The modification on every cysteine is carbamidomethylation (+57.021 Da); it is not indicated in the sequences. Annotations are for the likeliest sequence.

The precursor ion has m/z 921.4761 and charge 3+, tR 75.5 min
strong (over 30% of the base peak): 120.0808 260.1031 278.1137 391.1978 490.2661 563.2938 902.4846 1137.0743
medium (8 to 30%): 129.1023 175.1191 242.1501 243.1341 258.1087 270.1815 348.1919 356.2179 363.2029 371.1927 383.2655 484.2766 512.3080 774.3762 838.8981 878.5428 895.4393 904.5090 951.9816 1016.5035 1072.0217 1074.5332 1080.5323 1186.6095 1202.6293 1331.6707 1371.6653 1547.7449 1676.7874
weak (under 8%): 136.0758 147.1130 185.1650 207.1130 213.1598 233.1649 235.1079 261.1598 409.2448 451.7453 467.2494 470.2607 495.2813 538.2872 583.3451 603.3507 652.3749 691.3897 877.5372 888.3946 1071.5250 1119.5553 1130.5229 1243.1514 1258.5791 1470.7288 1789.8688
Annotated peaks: y1 +R 175.1191, y5 563.2938, y6 +K 691.3897, y8 +PN 902.4846, y8^2 451.7453, y10 +GD 1074.5332, y11 +K 1202.6293, y12 +E 1331.6707, y14 +SE 1547.7449, y14^2 774.3762, y15 +E 1676.7874, y15^2 838.8981, y16 +L 1789.8688, y16^2 895.4393, y17^2 +I 951.9816, y18^2 +E 1016.5035, y19^2 +Q 1080.5323, y20^2 +L 1137.0743, y21^2 +V 1186.6095, y22^2 +L 1243.1514, b2 +[Carbamyl]-SF 278.1137, b3 +L 391.1978, b4 +V 490.2661, b5 +L 603.3507, y19-H2O^2 1071.5250, y19-NH3^2 1072.0217, b2-H2O 260.1031, a3 363.2029, int LV-CO 185.1650, int LV 213.1598, int FL-CO 233.1649, int LQ 242.1501, int EI 243.1341, int QE 258.1087, int FL 261.1598, int EIL 356.2179, int LQE 371.1927, int VLQE 470.2607, int LQEI 484.2766, imm(F) 120.0808
Candidates: {"[Carbamyl]-SFLVLQEILESEEKGDPNKPSGFR": 0.99}
Theoretical neutral mass: 2761.3923 Da; Precursor error: +5.1 ppm; Share of listed intensity explained: 81%; Protein: PDZ and LIM domain protein 1 (PDLIM1, O00151); Protein positions: 215-238; Precursor neutral mass: 2761.406 Da

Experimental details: Source organism: Homo sapiens. Recorded for this sample: clinical group: histologically normal; time: adult; material: natural killer cells; extract: basic reversed-phase peptide fractionation; method: basic reversed-phase fractionation, LTQ Orbitrap Elite; fraction: 22. The fragments were produced by HCD.